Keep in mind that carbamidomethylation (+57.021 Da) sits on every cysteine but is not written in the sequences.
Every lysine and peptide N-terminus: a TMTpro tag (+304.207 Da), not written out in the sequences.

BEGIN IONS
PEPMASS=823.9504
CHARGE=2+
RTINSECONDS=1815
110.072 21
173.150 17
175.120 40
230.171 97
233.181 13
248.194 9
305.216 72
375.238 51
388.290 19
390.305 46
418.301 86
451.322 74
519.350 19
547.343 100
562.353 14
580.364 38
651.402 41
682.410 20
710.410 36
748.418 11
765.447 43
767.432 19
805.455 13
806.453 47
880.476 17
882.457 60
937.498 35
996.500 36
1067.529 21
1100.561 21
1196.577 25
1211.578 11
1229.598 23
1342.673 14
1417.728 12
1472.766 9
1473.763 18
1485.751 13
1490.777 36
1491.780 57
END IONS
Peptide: LEYGDNAEK [confident, 99%]
Mods: only the fixed ones | Chemical formula: C60[13C]14H117N13[15N]4O24 | Explained intensity: 63% | From protein: RNA transcription, translation and transport factor protein (RTRAF, Q9CQE8) | Precursor neutral mass: 1645.886 Da | Residues the ladder does not order: none
Peaks accounted for:
mz,ion
547.343,b(2)
418.301,b(1)
451.322,y(1)
305.216,whole tag
882.457,b(5)
390.305,a(1)
765.447,y(4)
651.402,y(3)
580.364,y(2)
710.410,b(3)
996.500,b(6)
937.498,y(6)
1196.577,b(8)
1229.598,y(8)
1100.561,y(7)
1067.529,b(7)
682.410,a(3)
519.350,a(2)
767.432,b(4)
880.476,y(5)
562.353,y(2)-H2O
748.418,y(4)-NH3

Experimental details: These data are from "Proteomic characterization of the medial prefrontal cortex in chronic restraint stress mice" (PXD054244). Sample source (organism): Mus musculus. The sample: material: medial prefrontal cortex. Digestion: trypsin. Instrument of acquisition: Orbitrap Fusion Lumos.